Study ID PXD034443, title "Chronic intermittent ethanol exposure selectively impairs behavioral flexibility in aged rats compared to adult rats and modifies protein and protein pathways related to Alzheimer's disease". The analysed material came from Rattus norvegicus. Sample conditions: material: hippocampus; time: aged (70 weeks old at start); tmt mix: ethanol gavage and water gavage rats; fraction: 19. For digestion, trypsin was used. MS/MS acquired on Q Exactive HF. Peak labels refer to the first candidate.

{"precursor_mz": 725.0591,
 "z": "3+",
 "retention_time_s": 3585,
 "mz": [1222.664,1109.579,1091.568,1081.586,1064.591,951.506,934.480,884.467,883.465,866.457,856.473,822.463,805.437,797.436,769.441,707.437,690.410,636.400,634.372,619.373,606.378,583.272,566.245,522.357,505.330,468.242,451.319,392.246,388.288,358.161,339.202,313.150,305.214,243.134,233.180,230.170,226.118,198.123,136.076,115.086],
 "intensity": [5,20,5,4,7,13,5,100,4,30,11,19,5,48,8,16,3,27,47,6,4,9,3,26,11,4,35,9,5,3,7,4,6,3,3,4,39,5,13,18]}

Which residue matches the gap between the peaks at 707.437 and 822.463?
The interval measures 115.026 and matches aspartate (D), residue mass 115.027.

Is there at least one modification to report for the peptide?
Yes, as follows: a TMTpro tag on the N-terminus and a TMTpro tag on K14.

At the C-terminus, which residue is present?
K, lysine.

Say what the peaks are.
b5 884.467, b4 797.436, b3 634.372, internal PQ 226.118, y1 451.319, b5-H2O 866.457, y3 636.400, y2 522.357, b7 1109.579, y5 822.463, y4 707.437, imm(Y) 136.076, y6 951.506, a5 856.473, b2 505.330, internal PQLED 583.272, b1 392.246, a4 769.441, internal PQL 339.202, y7 1064.591, cleaved tag 305.214, y3-NH3 619.373, internal PQ-CO 198.123, y5-NH3 805.437, b7-H2O 1091.568, y6-NH3 934.480, b8 1222.664, internal PQLE 468.242, internal SPQ 313.150, a3 606.378, a7 1081.586, y4-NH3 690.410, internal LED 358.161, internal IE 243.134

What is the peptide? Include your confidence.
[+304.2071]-SIEYSPQLEDANAK[+304.2071], probability 0.99

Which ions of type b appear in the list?
b1, b2, b3, b4, b5, b7 and b8.

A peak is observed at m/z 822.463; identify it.
m/z 822.463 = y5; the last 5 residues (DANAK), charge 1+.

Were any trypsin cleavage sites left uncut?
Zero.

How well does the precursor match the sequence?
Calculated m/z 725.0593 implies an error of -0.2 ppm.